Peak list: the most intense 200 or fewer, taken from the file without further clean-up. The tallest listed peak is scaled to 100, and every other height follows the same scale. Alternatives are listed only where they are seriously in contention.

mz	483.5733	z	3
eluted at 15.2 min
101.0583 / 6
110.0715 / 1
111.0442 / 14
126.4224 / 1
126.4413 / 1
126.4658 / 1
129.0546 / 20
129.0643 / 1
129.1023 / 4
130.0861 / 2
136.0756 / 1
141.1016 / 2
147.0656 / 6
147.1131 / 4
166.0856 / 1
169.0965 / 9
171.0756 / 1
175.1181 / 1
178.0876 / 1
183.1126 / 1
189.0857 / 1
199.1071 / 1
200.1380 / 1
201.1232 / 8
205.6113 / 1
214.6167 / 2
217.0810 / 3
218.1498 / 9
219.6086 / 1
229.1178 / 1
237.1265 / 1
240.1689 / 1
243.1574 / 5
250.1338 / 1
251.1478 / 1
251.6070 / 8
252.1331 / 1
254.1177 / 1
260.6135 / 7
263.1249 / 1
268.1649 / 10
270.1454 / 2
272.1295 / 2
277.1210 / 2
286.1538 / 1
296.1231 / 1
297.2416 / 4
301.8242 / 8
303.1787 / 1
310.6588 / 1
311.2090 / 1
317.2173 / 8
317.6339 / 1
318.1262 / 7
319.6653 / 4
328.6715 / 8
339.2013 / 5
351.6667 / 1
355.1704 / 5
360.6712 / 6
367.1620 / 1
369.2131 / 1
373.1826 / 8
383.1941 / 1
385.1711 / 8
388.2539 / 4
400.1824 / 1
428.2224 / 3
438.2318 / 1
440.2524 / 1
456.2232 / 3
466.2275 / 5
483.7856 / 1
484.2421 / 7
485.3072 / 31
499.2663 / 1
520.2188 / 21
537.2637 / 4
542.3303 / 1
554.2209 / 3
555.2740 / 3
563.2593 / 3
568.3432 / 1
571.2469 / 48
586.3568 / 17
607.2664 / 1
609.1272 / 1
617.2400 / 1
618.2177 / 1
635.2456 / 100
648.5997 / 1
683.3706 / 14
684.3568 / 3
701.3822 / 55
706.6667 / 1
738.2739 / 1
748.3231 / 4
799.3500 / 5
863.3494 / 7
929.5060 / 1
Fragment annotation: 147.1131 is y1+ +K | 218.1498 is y2+ +A | 317.2173 is y3+ +V | 388.2539 is y4+ +A | 485.3072 is y5+ +P | 243.1574 is y5++ | 586.3568 is y6+ +T | 701.3822 is y7+ +D | 929.5060 is y9+ +DI | 286.1538 is b2+ +RE | 373.1826 is b3+ +S | 520.2188 is b4+ +M[+15.9949] | 260.6135 is b4++ | 635.2456 is b5+ +D | 318.1262 is b5++ | 748.3231 is b6+ +I | 863.3494 is b7+ +D | 129.1023 is y1-H2O+ | 130.0861 is y1-NH3+ | 200.1380 is y2-H2O+ | 201.1232 is y2-NH3+ | 568.3432 is y6-H2O+ | 683.3706 is y7-H2O+ | 684.3568 is y7-NH3+ | 355.1704 is b3-H2O+ | 178.0876 is b3-H2O++ | 456.2232 is b4-CH4SO+ | 251.6070 is b4-H2O++ | 571.2469 is b5-CH4SO+ | 617.2400 is b5-H2O+ | 618.2177 is b5-NH3+ | 141.1016 is internal-PA-CO | 169.0965 is internal-PA | 189.0857 is internal-ES-CO | 199.1071 is internal-TP | 217.0810 is internal-ES | 229.1178 is internal-DI | 252.1331 is internal-TPA-H2O | 268.1649 is internal-PAV | 270.1454 is internal-TPA | 339.2013 is internal-PAVA | 369.2131 is internal-TPAV | 385.1711 is internal-DTPA
Peptide call: RESM[+15.9949]DIDTPAVAK [very strong, 99%]
PTMs: oxidation on M4 | Calculated mass: 1447.6977 Da | Mass error: +0.3 ppm | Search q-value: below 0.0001 | Organism: Sordaria macrospora | Precursor neutral mass: 1447.698 Da

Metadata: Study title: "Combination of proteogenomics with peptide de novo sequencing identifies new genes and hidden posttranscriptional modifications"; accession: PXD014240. The sample was taken from Sordaria macrospora. Experimental condition: strain: R19027 (wild type); genotype: wild type; genome: PRJNA391581; material: mycelium; time: 7 days; medium: BMM liquid medium; method: trypsin digestion, pH 8. Digestion enzyme: trypsin.